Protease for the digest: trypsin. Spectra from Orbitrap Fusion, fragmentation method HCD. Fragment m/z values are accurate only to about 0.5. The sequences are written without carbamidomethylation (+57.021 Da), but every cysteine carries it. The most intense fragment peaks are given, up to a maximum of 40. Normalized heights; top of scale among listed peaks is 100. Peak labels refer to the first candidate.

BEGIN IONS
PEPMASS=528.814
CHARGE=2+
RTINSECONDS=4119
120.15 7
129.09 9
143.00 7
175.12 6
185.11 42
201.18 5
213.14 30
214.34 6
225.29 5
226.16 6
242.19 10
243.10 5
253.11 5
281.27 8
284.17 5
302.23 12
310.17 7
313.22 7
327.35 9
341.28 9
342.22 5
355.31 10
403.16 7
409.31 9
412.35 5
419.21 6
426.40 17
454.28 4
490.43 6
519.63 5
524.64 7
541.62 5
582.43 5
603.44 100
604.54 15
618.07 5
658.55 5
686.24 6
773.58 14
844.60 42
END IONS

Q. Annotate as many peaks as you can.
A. 603.44 y5 | 185.11 a2 | 844.60 y8 | 213.14 b2 | 426.40 a5 | 604.54 y5+i | 773.58 y7 | 302.23 y5^2 | 341.28 b4 | 120.15 Imm-F | 175.12 y1 | 284.17 b3 | 454.28 b5

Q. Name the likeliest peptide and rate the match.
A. VLAGLPFSPR, 0.99